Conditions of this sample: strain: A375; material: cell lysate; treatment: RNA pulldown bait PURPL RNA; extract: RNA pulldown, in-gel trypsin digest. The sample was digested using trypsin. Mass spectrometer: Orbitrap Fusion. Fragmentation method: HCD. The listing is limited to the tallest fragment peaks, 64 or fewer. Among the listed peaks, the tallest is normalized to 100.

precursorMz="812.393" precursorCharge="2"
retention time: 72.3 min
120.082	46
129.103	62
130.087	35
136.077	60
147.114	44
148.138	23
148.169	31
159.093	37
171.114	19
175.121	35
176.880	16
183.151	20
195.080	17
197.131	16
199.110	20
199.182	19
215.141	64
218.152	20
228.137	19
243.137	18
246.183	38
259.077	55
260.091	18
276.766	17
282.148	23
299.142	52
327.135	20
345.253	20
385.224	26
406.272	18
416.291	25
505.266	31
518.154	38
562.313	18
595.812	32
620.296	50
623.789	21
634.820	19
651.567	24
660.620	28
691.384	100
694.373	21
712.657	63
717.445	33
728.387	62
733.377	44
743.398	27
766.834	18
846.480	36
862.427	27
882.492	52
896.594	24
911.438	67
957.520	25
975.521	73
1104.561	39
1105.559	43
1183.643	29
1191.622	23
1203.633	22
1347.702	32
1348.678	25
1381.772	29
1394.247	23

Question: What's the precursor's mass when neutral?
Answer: Applying (m/z − 1.00728) × 2 yields 1622.771 Da.

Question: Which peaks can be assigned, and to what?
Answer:
ion	m/z
y1	147.114
y2	246.183
y3	345.253
y4	416.291
y7	717.445
y8	846.480
y9	975.521
y11	1203.633
y13	1347.702
y1-H2O	129.103
y1-NH3	130.087
y9-H2O	957.520
b2-H2O	259.077
b5-H2O	518.154
int. SGD	260.091

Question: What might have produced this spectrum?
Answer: EM[Oxidation]SGDLEEGMLAVVK (very strong, 99%)